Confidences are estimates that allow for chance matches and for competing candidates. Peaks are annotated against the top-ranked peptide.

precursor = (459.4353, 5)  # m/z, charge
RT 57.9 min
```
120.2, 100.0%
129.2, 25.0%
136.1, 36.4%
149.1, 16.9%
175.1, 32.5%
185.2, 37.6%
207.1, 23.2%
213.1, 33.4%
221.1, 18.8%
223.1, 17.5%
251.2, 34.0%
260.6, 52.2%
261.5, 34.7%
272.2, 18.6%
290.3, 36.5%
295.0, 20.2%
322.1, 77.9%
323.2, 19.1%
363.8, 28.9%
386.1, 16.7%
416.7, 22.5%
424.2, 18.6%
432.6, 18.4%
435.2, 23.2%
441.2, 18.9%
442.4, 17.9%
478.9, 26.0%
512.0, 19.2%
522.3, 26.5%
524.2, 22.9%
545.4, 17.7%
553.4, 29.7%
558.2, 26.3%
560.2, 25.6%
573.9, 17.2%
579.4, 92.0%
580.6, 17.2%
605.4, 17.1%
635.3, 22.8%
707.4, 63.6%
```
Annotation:
175.1 → y1 +R
213.1 → y3²⁺ +LH
522.3 → y4 +P
579.4 → y5 +G
290.3 → y5²⁺
185.2 → b2 +AL
322.1 → b3 +H
435.2 → b4 +L
553.4 → b10²⁺
635.3 → b11²⁺ or a6
136.1 → Y immonium
580.6 → y5 M+1
Hits:
1. ALHLLN[Deamidated]GNRDYPDSFGPLHR (confidence 0.85)
2. ALHLLNGN[Deamidated]RDYPDSFGPLHR (confidence 0.15)
The peaks do not settle the modification site.
Mods: deamidation on N6
Molecular formula: C102H153N31O30
Precursor error: +0.1 ppm
Neutral mass: 2292.140 Da

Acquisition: Biological source: Methylorubrum extorquens PA1. Sample conditions: strain: PA1; material: bacterial cells; setting: in planta (Arabidopsis thaliana phyllosphere). The proteins had been digested by trypsin. Fragmentation by HCD; spectra measured on Orbitrap Fusion. MS2 resolution: low (0.5 m/z tolerance).